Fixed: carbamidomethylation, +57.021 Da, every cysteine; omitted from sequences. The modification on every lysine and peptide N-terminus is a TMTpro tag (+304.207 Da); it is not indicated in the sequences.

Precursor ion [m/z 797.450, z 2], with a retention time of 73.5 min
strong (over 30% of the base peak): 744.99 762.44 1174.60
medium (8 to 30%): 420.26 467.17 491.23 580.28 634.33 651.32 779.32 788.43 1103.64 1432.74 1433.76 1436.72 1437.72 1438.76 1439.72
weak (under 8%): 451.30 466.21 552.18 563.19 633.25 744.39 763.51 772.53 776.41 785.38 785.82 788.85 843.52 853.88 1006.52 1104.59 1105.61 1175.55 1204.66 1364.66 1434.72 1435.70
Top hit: DAPALAYVVNTR
Confidence: firm
Next best: n/a
Mods: only the fixed ones | Formula: C65[13C]7H117N17[15N]2O21 | Calculated mass: 1592.8847 Da | Intensity explained: 27% | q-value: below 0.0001 | From protein: Secreted subtilisin-like protease (KY5_1731, A0A291Q4X0) | Location: 49-60 | Precursor neutral mass: 1592.885 Da
Interpreted peaks: 420.26 b1, 491.23 b2, 744.39 a5, 772.53 b5, 788.43 precursor-H2O(2+), 843.52 b6, 1103.64 y10, 1104.59 y10 isotope, 1105.61 b8, 1174.60 y11, 1175.55 y11 isotope, 1204.66 b9

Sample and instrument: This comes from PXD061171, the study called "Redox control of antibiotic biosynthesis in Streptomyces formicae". The analysed material came from Streptomyces formicae. The sample: material: whole-cell biomass; medium: SFM agar; time: 5 days growth. Protease: trypsin. Fragmentation by CID; spectra measured on Orbitrap Eclipse. MS2 resolution: low (0.5 m/z tolerance).